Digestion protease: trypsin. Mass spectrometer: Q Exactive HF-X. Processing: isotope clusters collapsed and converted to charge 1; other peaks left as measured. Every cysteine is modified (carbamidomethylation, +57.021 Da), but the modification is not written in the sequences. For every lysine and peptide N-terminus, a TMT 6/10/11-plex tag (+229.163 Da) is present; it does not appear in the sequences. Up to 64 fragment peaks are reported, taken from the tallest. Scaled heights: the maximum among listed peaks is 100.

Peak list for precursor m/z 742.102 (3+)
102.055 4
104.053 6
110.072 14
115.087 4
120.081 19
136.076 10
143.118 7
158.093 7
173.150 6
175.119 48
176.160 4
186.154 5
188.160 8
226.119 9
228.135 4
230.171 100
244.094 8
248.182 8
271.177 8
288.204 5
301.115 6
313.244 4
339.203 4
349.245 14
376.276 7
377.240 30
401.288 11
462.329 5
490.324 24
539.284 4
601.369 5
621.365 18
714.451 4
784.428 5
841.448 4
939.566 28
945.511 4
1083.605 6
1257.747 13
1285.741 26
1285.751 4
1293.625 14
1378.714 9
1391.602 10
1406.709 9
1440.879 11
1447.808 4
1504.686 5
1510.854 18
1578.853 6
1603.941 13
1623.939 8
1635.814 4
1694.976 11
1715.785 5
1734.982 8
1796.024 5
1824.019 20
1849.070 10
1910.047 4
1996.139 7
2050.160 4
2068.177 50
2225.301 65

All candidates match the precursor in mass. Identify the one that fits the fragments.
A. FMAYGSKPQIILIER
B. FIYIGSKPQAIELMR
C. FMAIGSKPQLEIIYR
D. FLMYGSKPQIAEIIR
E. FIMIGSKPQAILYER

D

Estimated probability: 99%
Assigned peaks:
ion	m/z
whole tag	230.171
y1	175.119
b1	377.240
y8	939.566
b7	1285.741
b2	490.324
b12	1824.019
imm(F)	120.081
b9	1510.854
b3	621.365
a1	349.245
y12	1603.941
a7	1257.747
y3	401.288
y11	1440.879
b11	1694.976
imm(Y)	136.076
PQ internal	226.119
y13	1734.982
y2-NH3	271.177
b10	1623.939
y1-NH3	158.093
imm(M)	104.053
b4	784.428
y2	288.204
y5	601.369
a2	462.329
a12	1796.024
imm(E)	102.055
PQIAE internal	539.284
PQI internal	339.203
y6	714.451
b5	841.448